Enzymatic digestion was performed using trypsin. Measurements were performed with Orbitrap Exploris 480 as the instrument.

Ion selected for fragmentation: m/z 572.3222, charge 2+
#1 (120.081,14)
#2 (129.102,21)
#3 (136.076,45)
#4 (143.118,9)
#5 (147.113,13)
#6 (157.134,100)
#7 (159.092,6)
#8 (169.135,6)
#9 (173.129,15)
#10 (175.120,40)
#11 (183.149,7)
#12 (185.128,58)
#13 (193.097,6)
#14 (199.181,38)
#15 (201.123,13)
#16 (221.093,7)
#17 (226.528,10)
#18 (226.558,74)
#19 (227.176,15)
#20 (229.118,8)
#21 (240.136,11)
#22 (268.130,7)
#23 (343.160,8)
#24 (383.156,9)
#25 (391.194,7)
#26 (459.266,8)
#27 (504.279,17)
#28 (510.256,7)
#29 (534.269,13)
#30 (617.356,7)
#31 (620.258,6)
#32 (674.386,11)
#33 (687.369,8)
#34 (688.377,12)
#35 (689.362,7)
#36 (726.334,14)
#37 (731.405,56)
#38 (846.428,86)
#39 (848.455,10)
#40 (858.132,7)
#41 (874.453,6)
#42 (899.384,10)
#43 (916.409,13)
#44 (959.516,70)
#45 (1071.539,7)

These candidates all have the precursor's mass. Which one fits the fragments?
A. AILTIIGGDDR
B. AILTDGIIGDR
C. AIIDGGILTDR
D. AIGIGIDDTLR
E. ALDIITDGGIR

Pick C, AIIDGGILTDR. Counting the matched b and y ions gives 4 for A, 4 for B, 9 for C, 4 for D and 4 for E.

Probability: 99%
Interpreted peaks: 157.134 = a2, 846.428 = y8, 959.516 = y9, 185.128 = b2, 731.405 = y7, 175.120 = y1, 199.181 = internal-II-CO, 504.279 = y4, 227.176 = internal-II, 201.123 = internal-ID-CO, 674.386 = y6, 229.118 = internal-ID, 343.160 = internal-IDGG, 391.194 = y3, 617.356 = y5